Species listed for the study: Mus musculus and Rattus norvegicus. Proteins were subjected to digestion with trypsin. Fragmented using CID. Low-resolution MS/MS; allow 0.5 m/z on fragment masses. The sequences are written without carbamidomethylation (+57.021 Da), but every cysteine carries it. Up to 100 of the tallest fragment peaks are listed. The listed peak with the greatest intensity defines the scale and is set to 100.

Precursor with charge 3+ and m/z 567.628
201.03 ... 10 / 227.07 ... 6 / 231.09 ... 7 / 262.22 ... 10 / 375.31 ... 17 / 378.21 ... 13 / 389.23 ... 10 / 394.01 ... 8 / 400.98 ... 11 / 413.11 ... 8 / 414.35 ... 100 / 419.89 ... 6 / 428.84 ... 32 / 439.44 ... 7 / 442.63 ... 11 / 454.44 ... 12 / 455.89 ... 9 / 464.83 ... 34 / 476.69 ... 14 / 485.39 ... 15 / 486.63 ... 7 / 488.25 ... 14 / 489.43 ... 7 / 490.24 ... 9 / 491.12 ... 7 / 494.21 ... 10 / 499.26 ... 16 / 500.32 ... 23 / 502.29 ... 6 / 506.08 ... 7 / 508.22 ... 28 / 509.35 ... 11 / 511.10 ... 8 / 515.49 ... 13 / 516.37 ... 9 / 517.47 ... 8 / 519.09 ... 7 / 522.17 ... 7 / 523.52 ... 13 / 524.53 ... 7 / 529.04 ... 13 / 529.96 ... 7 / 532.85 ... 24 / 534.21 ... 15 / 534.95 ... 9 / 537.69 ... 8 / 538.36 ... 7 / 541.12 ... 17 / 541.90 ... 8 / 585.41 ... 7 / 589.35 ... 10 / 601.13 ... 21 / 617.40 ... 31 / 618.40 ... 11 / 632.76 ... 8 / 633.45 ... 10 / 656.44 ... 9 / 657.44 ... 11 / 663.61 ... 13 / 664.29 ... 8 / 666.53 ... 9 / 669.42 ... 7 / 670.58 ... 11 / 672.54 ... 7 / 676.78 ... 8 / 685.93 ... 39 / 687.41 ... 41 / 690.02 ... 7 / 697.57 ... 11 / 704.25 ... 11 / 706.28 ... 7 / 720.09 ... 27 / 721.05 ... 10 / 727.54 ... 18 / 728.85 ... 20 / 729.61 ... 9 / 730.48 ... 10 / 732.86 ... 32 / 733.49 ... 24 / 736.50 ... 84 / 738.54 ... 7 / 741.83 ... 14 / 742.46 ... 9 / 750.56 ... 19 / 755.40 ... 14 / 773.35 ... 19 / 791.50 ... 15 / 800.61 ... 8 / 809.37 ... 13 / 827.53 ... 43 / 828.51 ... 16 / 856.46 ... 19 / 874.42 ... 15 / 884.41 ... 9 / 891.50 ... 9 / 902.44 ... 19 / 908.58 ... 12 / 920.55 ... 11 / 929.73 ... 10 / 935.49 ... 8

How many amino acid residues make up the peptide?
16 amino acid residues.

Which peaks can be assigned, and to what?
y2 +SR	262.22
y3 +I	375.31
y4 +L	488.25
y5 +E	617.40
y6 +I	730.48
y7 +P	827.53
y7++	414.35
y8++ +T	464.83
y9++ +T	515.49
b2 +AE	201.03
b8	773.35
b9 +T	874.42
b9-H2O++	428.84
y5 M+1	618.40
y7 M+1	828.51

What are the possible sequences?
AEAEAEATTPIELISR
Match probability: 99%

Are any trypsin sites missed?
None.

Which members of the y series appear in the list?
y2, y3, y4, y5, y6, y7, y8 and y9.

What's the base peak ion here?
The m/z 414.35 peak is y7++, meaning the last 7 residues (PIELISR), charge 2+.

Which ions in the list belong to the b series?
b2, b8 and b9.